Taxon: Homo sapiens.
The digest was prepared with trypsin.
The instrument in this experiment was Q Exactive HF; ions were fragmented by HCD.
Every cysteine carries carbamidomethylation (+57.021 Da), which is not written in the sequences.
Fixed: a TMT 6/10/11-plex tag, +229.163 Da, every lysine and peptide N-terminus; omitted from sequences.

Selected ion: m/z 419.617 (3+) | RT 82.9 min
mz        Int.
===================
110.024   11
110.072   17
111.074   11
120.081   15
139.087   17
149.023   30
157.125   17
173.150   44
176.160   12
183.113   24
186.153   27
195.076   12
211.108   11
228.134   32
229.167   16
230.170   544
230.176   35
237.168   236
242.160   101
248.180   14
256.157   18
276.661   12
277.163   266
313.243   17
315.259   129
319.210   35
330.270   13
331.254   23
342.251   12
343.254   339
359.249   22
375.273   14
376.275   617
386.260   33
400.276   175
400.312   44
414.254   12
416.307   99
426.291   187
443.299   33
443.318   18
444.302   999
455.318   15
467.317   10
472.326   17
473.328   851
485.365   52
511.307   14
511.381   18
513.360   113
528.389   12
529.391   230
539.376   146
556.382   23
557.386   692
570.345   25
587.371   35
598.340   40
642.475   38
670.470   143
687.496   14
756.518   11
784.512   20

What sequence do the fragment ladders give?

Precursor m/z 419.617 at 3+ works out to 1255.829 Da neutral mass.

Beginning at water plus a proton (19.018), read the y ions from the C-terminus:
y1 376.275: +357.257 = K(+229.16)
y2 473.328: +97.053 = P
y3 587.371: +114.043 = N
Final y -> MH+: 669.47 = an unresolved gap

The b series is read from the N-terminus and starts from a proton (1.007):
b1 343.254: +342.247 = L/I with the terminal +229.16
b2 444.302: +101.048 = T
b3 557.386: +113.084 = L/I
b4 670.470: +113.084 = L/I
b5 784.512: +114.042 = N
Delta mass, final b ion to full peptide (MH+ minus water): 454.31 = a gap that fits K(+229.16) + P (order open)

The matching sequence is LTLLNPK, which has a calculated mass of 1255.827 Da. These steps cannot tell L from I.

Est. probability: 98%
Annotation:
228.134	int. LN
230.170	whole tag
237.168	y2++
315.259	a1
343.254	b1
359.249	y1-NH3
376.275	y1
416.307	a2
426.291	b2-H2O
444.302	b2
455.318	y2-H2O
473.328	y2
529.391	a3
539.376	b3-H2O
557.386	b3
570.345	y3-NH3
587.371	y3
642.475	a4
670.470	b4
756.518	a5
784.512	b5